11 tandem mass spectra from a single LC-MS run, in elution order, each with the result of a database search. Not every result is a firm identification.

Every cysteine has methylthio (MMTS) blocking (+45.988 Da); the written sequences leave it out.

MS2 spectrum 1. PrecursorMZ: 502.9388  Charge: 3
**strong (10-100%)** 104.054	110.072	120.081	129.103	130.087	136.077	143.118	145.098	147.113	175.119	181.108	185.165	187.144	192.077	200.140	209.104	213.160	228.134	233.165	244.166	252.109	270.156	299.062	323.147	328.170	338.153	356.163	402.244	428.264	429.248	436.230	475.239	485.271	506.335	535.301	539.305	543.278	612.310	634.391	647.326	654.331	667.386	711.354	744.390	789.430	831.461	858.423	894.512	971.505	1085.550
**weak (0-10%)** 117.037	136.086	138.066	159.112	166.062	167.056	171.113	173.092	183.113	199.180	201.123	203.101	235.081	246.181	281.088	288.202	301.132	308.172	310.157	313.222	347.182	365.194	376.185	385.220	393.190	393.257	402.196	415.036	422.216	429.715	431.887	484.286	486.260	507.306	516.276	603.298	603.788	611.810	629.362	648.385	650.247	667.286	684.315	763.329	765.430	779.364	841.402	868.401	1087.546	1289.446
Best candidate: IVAHNIFGDHNLR selected as M+1 (secure, 99%)
Mods: none; Molecular formula: C67H104N22O18; Theoretical neutral mass: 1504.7899 Da; Explained intensity: 58%; Residues whose order the peaks leave open: I1-V2
Fragment assignments: 175.119 is y1, 288.202 is y2, 402.244 is y3, 539.305 is y4, 270.156 is y4++, 654.331 is y5, 711.354 is y6, 858.423 is y7, 429.715 is y7++, 971.505 is y8, 486.260 is y8++, 1085.550 is y9, 543.278 is y9++, 611.810 is y10++, 647.326 is y11++, 431.887 is y11+++, 213.160 is b2, 535.301 is b5, 648.385 is b6, 385.220 is y3-NH3, 841.402 is y7-NH3, 603.298 is y10-NH3++, 185.165 is a2, 507.306 is a5, 143.118 is int. VA-CO, 171.113 is int. VA, 181.108 is int. AH-CO, 200.140 is int. NI-CO, 209.104 is int. AH, 228.134 is int. NI, 252.109 is int. HN, 308.172 is int. VAH, 323.147 is int. AHN, 365.194 is int. HNI, 422.216 is int. VAHN, 436.230 is int. AHNI, 110.072 is H immonium, 120.081 is F immonium, 612.310 is y10++ iso1

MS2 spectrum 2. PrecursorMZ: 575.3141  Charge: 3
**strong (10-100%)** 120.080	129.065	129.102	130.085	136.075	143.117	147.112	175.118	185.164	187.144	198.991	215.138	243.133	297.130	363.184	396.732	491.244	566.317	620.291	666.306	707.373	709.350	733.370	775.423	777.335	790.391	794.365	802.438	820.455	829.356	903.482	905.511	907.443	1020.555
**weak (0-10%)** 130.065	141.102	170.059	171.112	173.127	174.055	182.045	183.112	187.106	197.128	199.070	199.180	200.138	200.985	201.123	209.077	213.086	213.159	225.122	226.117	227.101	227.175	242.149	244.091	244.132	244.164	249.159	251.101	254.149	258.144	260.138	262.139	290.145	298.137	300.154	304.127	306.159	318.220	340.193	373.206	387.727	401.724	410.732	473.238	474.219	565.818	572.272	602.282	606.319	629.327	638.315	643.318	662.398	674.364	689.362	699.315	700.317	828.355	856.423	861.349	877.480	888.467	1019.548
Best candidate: KKEGYTLIGLEQTDK selected as M+1 (secure, 99%)
Mods: none; Molecular formula: C76H127N19O26; Theoretical neutral mass: 1721.9200 Da; Explained intensity: 53%; Residues whose order the peaks leave open: E3-Y5
Fragment assignments: 147.112 is y1, 262.139 is y2, 363.184 is y3, 491.244 is y4, 620.291 is y5, 733.370 is y6, 790.391 is y7, 903.482 is y8, 129.102 is b2++, 606.319 is b5, 707.373 is b6, 820.455 is b7, 410.732 is b7++, 130.085 is y1-NH3, 244.132 is y2-H2O, 473.238 is y4-H2O, 474.219 is y4-NH3, 602.282 is y5-H2O, 689.362 is b6-H2O, 802.438 is b7-H2O, 401.724 is b7-H2O++, 143.117 is int. IG-CO, 171.112 is int. IG, 187.144 is int. TL-CO, 197.128 is int. TL-H2O, 199.180 is int. LI-CO, 215.138 is int. TL, 225.122 is int. LE-H2O, 227.175 is int. LI, 243.133 is int. LE, 258.144 is int. KE, 300.154 is int. GLE, 136.075 is Y immonium

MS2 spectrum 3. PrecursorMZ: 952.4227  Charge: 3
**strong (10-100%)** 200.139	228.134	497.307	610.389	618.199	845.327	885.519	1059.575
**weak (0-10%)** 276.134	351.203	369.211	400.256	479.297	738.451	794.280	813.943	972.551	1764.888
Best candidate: NISEN[+0.9840]GNDPYSDDTDSASSFQLPPGVK (favoured, 75%); alternatively NISENGN[+0.9840]DPYSDDTDSASSFQLPPGVK (outside chance, 15%)
Fragment assignments under the best match: 400.256 is y4, 497.307 is y5, 610.389 is y6, 738.451 is y7, 885.519 is y8, 972.551 is y9, 1059.575 is y10, 228.134 is b2, 845.327 is b8, 200.139 is a2, 276.134 is int. FQ, 351.203 is int. PPGV

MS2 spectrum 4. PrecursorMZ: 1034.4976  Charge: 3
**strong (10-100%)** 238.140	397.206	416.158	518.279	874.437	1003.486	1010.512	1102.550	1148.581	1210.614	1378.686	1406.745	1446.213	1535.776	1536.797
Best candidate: KSESSLASTSVAPSSSSEFEVENEILEEK selected as M+1 (uncertain, 60%)
Fragment assignments: 518.279 is y4, 874.437 is y7, 1003.486 is y8, 1102.550 is y9, 1378.686 is y11, 1148.581 is b12

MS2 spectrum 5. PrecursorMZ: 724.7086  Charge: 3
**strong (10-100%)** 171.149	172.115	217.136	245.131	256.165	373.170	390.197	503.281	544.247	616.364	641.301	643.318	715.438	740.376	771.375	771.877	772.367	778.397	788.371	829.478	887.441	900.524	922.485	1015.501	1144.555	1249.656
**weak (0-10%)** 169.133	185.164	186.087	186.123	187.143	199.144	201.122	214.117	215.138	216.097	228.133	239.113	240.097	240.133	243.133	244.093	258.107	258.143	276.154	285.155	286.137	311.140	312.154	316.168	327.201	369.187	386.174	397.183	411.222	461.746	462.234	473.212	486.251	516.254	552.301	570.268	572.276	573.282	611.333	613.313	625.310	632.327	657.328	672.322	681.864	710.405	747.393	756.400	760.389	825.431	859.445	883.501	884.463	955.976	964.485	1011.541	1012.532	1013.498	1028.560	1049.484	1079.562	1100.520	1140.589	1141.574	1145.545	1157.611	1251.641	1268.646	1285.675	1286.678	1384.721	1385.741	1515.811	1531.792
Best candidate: ITM[+15.9949]HAAVFTNFPDVTVTYK selected as M+1 (favoured, 75%); alternatively ITM[+15.9949]HAAVFTN[+0.9840]FPDVTVTYK (outside chance, 10%)
A deamidated peptide is hard to tell from a heavier isotope of the unmodified one.
Fragment assignments under the best match: 411.222 is y3, 611.333 is y5, 710.405 is y6, 825.431 is y7, 922.485 is y8, 461.746 is y8++, 215.138 is b2, 570.268 is b5, 641.301 is b6, 740.376 is b7, 887.441 is b8, 312.154 is b6-H2O++, 771.877 is b14-H2O++, 772.367 is b14-NH3++, 187.143 is a2, 613.313 is a6, 859.445 is a8

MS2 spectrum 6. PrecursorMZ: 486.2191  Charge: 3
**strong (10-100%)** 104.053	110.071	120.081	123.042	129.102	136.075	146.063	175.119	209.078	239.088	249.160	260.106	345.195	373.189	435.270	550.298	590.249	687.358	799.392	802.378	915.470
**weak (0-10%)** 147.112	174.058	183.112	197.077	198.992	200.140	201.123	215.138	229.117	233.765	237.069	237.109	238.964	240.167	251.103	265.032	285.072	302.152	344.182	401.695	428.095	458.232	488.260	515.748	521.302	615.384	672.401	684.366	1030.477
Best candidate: LYCDIDHDLFR selected as M+1 (secure, 99%)
Mods: only the fixed ones; Molecular formula: C64H94N16O19S2; Theoretical neutral mass: 1454.6323 Da; Explained intensity: 60%; Residues whose order the peaks leave open: L1-Y2, L9-F10
Fragment assignments: 175.119 is y1, 435.270 is y3, 550.298 is y4, 687.358 is y5, 344.182 is y5++, 802.378 is y6, 401.695 is y6++, 915.470 is y7, 458.232 is y7++, 515.748 is y8++, 590.249 is y9++, 249.160 is a2, 201.123 is int. DI-CO, 229.117 is int. DI, 265.032 is int. CD, 428.095 is int. YCD, 110.071 is H immonium, 120.081 is F immonium, 136.075 is Y immonium

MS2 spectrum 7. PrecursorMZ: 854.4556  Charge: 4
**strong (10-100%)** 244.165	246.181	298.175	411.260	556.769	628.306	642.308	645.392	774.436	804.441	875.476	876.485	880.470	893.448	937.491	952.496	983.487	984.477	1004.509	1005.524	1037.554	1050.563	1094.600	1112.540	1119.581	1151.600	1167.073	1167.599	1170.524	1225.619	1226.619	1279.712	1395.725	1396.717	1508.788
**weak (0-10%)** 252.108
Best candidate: SPILHNTGYEILGLPHKFDKFETESAQLVK selected as M+3 (secure, 99%)
Mods: none; Molecular formula: C157H243N39O46; Theoretical neutral mass: 3410.7874 Da; Explained intensity: 62%; Residues whose order the peaks leave open: S1-I3, H5-Y9, P15-D19, S25-A26, Q27-L28, V29-K30
Fragment assignments: 246.181 is y2, 244.165 is y4++, 645.392 is y6, 774.436 is y7, 875.476 is y8, 1004.509 is y9, 1151.600 is y10, 1279.712 is y11, 952.496 is y16++, 1037.554 is y18++, 298.175 is b3, 411.260 is b4, 983.487 is b9, 1112.540 is b10, 556.769 is b10++, 1225.619 is b11, 1395.725 is b13, 1508.788 is b14, 252.108 is int. HN, 876.485 is y8 iso1, 1226.619 is b11 iso1, 1396.717 is b13 iso1

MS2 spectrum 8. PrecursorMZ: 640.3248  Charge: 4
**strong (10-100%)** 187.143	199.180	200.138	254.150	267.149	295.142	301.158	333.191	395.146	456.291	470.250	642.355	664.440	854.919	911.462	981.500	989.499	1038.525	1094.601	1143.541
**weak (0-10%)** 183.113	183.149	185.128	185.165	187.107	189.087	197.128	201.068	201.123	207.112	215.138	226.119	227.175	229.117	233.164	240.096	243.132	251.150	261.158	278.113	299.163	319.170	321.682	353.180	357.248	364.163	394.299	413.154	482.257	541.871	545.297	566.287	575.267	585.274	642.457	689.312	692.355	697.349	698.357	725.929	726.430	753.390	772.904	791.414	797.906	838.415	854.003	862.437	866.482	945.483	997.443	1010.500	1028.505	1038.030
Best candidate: FFSTPGVIDSLHLDSDKIDHWK selected as M+1 (secure, 99%)
Mods: none; Molecular formula: C118H173N29O35; Theoretical neutral mass: 2556.2649 Da; Explained intensity: 41%; Residues whose order the peaks leave open: S3-T4, G6-V7, D9-L11, H12-L13, S15-K17, W21-K22
Fragment assignments: 333.191 is y2, 470.250 is y3, 585.274 is y4, 698.357 is y5, 1028.505 is y8, 1143.541 is y9, 697.349 is y11++, 854.919 is y14++, 911.462 is y15++, 989.499 is y17++, 1038.030 is y18++, 692.355 is y18+++, 295.142 is b2, 1010.500 is y8-H2O, 364.163 is b3-H2O, 267.149 is a2, 254.150 is int. PGV, 482.257 is int. PGVID, 1038.525 is y18++ iso1

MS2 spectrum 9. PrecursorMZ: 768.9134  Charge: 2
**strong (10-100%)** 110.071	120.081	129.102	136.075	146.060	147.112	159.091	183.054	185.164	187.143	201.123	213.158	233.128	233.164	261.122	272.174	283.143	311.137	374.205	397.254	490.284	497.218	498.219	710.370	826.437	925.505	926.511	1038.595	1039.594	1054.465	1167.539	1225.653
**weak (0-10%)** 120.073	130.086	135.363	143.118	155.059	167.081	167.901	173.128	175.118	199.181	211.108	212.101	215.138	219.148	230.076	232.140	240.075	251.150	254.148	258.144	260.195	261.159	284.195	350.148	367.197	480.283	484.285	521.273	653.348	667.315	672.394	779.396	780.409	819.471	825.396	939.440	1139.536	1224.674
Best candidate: FYWIVNDLSHLK selected as M+2 (secure, 99%)
Mods: none; Molecular formula: C75H107N17O18; Theoretical neutral mass: 1533.7980 Da; Explained intensity: 58%; Residues whose order the peaks leave open: F1-Y2, N6-L8
Fragment assignments: 147.112 is y1, 260.195 is y2, 397.254 is y3, 484.285 is y4, 826.437 is y7, 925.505 is y8, 1038.595 is y9, 1224.674 is y10, 311.137 is b2, 497.218 is b3, 129.102 is y1-H2O, 130.086 is y1-NH3, 283.143 is a2, 173.128 is int. LS-CO, 185.164 is int. IV-CO, 201.123 is int. LS, 213.158 is int. IV, 230.076 is int. ND, 251.150 is int. HL, 350.148 is int. YW, 110.071 is H immonium, 120.081 is F immonium, 136.075 is Y immonium, 159.091 is W immonium, 926.511 is y8 iso1, 1039.594 is y9 iso1

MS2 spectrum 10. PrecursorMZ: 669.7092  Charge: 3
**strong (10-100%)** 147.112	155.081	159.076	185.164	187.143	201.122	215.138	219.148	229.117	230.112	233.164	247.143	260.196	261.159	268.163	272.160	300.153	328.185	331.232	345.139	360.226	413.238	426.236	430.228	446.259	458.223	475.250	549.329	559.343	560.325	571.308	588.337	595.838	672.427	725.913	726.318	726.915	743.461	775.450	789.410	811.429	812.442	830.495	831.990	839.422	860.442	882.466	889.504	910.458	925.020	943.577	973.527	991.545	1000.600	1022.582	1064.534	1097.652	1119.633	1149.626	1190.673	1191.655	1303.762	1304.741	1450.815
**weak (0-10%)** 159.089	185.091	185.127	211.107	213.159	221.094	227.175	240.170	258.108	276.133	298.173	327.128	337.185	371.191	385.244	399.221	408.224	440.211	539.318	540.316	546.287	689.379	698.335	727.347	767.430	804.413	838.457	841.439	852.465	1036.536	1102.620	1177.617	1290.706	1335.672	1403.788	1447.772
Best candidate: unidentified

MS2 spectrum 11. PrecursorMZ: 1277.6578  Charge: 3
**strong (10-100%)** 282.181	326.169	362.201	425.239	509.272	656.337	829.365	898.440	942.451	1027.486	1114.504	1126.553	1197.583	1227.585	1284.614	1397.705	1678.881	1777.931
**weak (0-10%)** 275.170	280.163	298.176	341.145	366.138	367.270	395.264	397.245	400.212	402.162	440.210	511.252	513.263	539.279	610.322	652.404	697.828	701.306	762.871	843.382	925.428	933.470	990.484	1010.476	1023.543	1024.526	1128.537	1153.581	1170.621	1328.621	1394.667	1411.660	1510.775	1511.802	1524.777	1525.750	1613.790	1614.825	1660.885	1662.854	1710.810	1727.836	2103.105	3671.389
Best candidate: VASNEAEQLGDLTTLANPEVVPAIISAVENQFFSQK selected as M+1 (secure, 99%)
Mods: none; Molecular formula: C169H269N43O58; Theoretical neutral mass: 3828.9422 Da; Explained intensity: 81%; Residues whose order the peaks leave open: V1-E7, G10-D11, T14-A16, P18-V20, P22-A23, N30-Q31, Q35-K36
Fragment assignments: 275.170 is y2, 362.201 is y3, 509.272 is y4, 656.337 is y5, 898.440 is y7, 1027.486 is y8, 1126.553 is y9, 1197.583 is y10, 1284.614 is y11, 1397.705 is y12, 1510.775 is y13, 1678.881 is y15, 1777.931 is y16, 2103.105 is y19, 701.306 is b7, 829.365 is b8, 942.451 is b9, 1114.504 is b11, 1227.585 is b12, 1328.621 is b13, 1613.790 is b16, 1727.836 is b17, 1660.885 is y15-H2O, 925.428 is b9-NH3, 1411.660 is b14-H2O, 1525.750 is b15-NH3, 1710.810 is b17-NH3, 282.181 is int. PAI, 326.169 is int. PEV, 341.145 is int. NPE, 395.264 is int. PAII, 402.162 is int. ASNE, 425.239 is int. PEVV, 440.210 is int. NPEV

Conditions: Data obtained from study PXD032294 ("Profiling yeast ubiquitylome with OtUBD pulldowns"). Taxonomy: Saccharomyces cerevisiae. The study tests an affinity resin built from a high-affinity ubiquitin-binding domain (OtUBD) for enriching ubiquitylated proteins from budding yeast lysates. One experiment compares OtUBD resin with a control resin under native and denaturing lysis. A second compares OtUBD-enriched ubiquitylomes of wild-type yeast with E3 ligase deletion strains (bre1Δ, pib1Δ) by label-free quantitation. Yeast grown in YPD to mid-log phase and lysed by cryogrinding with NEM. Lysate was native or urea-denatured, then pulled down with OtUBD or control resin and eluted with glycine pH 2.5. Proteins were MMTS-alkylated, trypsin-digested and analysed by LC-MS/MS on a Q Exactive. Digestion was done with trypsin. The instrument used was Q Exactive.